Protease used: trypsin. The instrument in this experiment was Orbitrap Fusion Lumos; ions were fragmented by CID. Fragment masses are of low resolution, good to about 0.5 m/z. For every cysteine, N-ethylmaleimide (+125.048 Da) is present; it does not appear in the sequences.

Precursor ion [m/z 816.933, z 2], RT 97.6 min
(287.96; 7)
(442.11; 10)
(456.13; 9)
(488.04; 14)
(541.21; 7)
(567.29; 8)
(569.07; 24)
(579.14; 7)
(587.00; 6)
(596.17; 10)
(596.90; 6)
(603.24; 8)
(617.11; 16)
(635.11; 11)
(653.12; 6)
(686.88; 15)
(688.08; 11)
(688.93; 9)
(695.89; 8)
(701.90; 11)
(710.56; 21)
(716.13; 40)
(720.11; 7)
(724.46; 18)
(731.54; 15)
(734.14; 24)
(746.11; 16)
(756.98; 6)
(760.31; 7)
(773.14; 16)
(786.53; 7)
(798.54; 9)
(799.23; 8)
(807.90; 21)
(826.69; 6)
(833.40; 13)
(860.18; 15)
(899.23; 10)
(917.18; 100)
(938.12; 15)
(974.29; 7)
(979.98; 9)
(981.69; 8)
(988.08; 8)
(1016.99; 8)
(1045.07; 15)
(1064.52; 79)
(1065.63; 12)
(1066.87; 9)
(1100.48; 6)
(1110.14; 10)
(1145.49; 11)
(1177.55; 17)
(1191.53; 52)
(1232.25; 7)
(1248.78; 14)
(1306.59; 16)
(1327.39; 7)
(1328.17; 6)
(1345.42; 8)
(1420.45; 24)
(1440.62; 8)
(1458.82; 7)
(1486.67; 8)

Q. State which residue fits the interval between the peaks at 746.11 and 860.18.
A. The spacing of 114.07 matches asparagine (N), whose residue mass is 114.04.

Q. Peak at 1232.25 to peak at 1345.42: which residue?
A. Observed difference: 113.17. Matching residue: leucine or isoleucine (L/I). Residue mass: 113.08.

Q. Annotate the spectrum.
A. 917.18 is y8; 1064.52 is y9; 716.13 is b7; 569.07 is b6; 807.90 is parent-H2O 2+; 773.14 is b8; 617.11 is y5; 746.11 is y6; 860.18 is y7; 488.04 is y4; 1065.63 is y9 iso1; 899.23 is y8-H2O; 456.13 is b5; 1345.42 is b13; 1440.62 is b14-H2O; 1232.25 is b12; 541.21 is a6; 1327.39 is b13-H2O; 287.96 is y2

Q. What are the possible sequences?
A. ALAEALFGNEESIIR
Conf.: very strong, 99%